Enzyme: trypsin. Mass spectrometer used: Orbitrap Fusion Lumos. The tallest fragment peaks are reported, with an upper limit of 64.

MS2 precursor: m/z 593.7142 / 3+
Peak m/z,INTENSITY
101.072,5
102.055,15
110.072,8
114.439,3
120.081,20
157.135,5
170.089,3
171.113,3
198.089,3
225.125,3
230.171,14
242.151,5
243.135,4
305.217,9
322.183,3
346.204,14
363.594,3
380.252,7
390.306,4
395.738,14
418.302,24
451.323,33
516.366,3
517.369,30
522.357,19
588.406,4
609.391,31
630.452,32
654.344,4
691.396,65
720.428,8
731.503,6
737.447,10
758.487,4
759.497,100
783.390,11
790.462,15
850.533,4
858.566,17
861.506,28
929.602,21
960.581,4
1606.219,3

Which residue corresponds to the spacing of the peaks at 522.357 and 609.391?
The spacing comes out at 87.034. That corresponds to serine (S), residue mass 87.032.

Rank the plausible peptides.
[TMTpro]-IVLEVALQSAK[TMTpro]
How sure: near certain, 99%

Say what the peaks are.
101.072 [immonium Q], 102.055 [immonium E], 171.113 [internal VA], 225.125 [internal LE-H2O], 242.151 [internal LQ], 243.135 [internal LE], 305.217 [cleaved tag], 390.306 [a1+], 418.302 [b1+], 451.323 [y1+], 517.369 [b2+], 522.357 [y2+], 609.391 [y3+], 630.452 [b3+], 720.428 [y4-NH3+], 731.503 [a4+], 737.447 [y4+], 759.497 [b4+], 850.533 [y5+], 858.566 [b5+], 929.602 [b6+]

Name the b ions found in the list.
b1, b2, b3, b4, b5 and b6.

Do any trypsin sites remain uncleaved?
No site was missed.